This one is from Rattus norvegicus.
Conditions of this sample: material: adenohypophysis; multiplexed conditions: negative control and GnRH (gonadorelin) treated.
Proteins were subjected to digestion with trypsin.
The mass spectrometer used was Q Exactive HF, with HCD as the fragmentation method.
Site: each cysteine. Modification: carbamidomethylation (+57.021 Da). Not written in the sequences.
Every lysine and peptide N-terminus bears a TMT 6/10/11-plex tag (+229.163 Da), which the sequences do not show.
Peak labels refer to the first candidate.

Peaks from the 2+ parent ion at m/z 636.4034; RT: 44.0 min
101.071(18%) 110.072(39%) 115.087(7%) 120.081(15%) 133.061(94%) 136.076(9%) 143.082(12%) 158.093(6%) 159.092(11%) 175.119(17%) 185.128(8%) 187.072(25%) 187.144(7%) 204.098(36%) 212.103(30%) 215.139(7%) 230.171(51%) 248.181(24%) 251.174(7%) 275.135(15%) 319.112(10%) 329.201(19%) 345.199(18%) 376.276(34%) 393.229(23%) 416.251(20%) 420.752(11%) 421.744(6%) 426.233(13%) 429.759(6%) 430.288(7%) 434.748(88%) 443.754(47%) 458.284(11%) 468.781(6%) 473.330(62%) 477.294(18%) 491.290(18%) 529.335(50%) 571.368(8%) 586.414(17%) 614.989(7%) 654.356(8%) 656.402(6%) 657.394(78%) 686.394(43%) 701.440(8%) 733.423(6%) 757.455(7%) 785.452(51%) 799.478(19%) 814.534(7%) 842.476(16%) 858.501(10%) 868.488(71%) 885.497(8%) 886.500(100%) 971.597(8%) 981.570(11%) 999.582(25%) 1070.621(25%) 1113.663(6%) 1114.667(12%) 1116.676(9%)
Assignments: 376.276 -> y1 | 473.330 -> y2 | 586.414 -> y3 | 701.440 -> y4 | 814.534 -> y5 | 345.199 -> b1 | 458.284 -> b2 | 571.368 -> b3 | 686.394 -> b4 | 799.478 -> b5 | 430.288 -> a2 | 230.171 -> whole tag
Best match: DIIDIPK
Posterior probability: 99%
PTMs: only the fixed ones; Intensity explained: 19%; Cleavages seen: 6 of 6; Residues whose order the peaks leave open: none